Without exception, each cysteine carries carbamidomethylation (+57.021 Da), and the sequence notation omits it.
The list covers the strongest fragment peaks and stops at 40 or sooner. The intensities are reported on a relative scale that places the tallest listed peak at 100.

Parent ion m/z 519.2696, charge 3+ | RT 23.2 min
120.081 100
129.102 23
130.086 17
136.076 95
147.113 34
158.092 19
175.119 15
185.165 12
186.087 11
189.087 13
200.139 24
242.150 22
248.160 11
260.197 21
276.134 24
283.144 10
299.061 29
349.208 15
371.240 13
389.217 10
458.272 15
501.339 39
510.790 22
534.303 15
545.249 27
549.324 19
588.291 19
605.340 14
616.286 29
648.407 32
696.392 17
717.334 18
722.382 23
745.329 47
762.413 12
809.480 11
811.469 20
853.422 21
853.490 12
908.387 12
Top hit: MREQAEYFGALIK (confidence 99%)
Chemical formula: C70H110N18O20S
Share of listed intensity explained: 63%
Bond coverage: 7 of 12
Protein's organism: Coprothermobacter proteolyticus
Peak identities:
120.081 100 imm(F)
129.102 23 y1-H2O
130.086 17 y1-NH3
136.076 95 imm(Y)
147.113 34 y1
158.092 19 unknown
175.119 15 unknown
185.165 12 unknown
186.087 11 unknown
189.087 13 unknown
200.139 24 unknown
242.150 22 internal GAL
248.160 11 unknown
260.197 21 y2
276.134 24 internal FGA
283.144 10 unknown
299.061 29 unknown
349.208 15 unknown
371.240 13 unknown
389.217 10 internal FGAL
458.272 15 unknown
501.339 39 y5
510.790 22 unknown
534.303 15 unknown
545.249 27 b4
549.324 19 unknown
588.291 19 a5
605.340 14 unknown
616.286 29 b5
648.407 32 y6
696.392 17 unknown
717.334 18 a6
722.382 23 unknown
745.329 47 b6
762.413 12 unknown
809.480 11 unknown
811.469 20 y7
853.422 21 unknown
853.490 12 unknown
908.387 12 b7

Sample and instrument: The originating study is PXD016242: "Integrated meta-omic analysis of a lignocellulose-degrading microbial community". The proteins underwent trypsin digestion. The fragmentation method was HCD, and the measurements were made on Q Exactive.